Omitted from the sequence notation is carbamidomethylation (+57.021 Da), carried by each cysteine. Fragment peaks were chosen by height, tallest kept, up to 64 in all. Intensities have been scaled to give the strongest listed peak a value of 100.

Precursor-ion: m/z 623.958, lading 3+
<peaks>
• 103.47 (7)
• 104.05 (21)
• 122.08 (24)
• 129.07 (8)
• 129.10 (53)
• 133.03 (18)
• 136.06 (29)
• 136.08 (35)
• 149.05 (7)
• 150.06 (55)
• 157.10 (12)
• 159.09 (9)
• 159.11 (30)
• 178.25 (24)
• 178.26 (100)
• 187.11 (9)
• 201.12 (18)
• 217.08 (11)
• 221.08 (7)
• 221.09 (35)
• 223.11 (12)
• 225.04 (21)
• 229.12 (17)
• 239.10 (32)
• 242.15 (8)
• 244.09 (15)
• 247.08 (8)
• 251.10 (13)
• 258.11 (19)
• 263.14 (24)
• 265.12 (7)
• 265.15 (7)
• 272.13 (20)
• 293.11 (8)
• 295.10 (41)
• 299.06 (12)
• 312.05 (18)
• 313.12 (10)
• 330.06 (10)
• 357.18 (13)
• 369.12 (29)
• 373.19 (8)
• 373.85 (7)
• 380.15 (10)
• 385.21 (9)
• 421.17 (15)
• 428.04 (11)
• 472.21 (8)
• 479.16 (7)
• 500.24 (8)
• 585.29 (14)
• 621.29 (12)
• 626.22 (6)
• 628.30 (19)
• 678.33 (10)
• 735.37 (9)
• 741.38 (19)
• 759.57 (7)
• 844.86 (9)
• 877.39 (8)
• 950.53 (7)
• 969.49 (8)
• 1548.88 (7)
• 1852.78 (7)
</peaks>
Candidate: GVDLDQLLDMSYEQLM
Certainty: 99%
PTMs: none
Calculated monoisotopic mass: 1868.8536 Da
Species: Homo sapiens
Cleavage: one end was not made by the enzyme
Interpreted peaks: 150.06 -> y1, 263.14 -> y2, 157.10 -> b2, 272.13 -> b3, 385.21 -> b4, 500.24 -> b5, 628.30 -> b6, 741.38 -> b7, 969.49 -> b9, 373.19 -> y3-18, 129.10 -> a2, 357.18 -> internal LDQ, 380.15 -> internal SYE, 421.17 -> internal YEQ, 472.21 -> internal DLDQ, 104.05 -> immonium M, 136.08 -> immonium Y

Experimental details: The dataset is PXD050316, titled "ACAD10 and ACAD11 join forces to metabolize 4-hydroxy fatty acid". The sample derives from Homo sapiens. Sample conditions: material: cell lysate affinity pull-down; extract: anti-HA pull-down. Proteolytic enzyme: trypsin. MS2 spectra: HCD, acquired on Orbitrap Fusion Lumos.